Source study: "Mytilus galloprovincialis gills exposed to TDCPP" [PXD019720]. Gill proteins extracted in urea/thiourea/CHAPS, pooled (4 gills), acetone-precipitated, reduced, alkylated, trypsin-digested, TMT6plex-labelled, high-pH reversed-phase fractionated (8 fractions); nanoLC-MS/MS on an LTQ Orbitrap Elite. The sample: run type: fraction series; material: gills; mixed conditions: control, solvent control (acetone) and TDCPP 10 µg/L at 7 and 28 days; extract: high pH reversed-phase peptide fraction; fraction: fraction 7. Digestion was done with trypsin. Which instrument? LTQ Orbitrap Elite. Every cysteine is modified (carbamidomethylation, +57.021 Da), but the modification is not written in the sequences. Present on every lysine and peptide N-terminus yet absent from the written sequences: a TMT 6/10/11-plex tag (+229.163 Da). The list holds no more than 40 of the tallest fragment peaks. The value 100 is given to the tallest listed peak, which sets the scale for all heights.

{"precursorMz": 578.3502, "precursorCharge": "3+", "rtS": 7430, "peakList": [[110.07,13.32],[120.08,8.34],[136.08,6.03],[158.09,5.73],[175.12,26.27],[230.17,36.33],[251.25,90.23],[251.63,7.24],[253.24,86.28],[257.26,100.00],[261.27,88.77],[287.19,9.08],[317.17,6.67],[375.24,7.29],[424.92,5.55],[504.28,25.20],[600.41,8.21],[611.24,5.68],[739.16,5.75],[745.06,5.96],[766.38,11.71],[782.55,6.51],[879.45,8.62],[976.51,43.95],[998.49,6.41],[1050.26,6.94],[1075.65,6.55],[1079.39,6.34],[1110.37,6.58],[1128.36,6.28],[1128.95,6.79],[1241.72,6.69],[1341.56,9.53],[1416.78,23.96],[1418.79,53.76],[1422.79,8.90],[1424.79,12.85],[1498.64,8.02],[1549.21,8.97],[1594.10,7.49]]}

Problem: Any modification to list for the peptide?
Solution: No.

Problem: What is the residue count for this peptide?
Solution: It contains 11 residues.

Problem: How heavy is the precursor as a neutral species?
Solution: The neutral mass is 1732.029 Da, from (m/z − 1.00728) × 3.

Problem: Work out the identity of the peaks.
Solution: y1 +R at 175.12 | y3 +SI at 375.24 | y4 +E at 504.28 | y6 +FD at 766.38 | y7 +I at 879.45 | y8 +P at 976.51 | b1 +G at 287.19 | y1-NH3 at 158.09 | Imm-F at 120.08 | tag ion at 230.17

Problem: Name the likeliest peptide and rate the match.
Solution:
- GLKPIFDESIR | 0.99

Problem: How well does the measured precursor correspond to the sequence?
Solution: The calculated m/z equals 578.3502; accordingly, the error equals -0.1 ppm.

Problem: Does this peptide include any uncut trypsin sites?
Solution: No.

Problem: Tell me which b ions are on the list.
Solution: b1.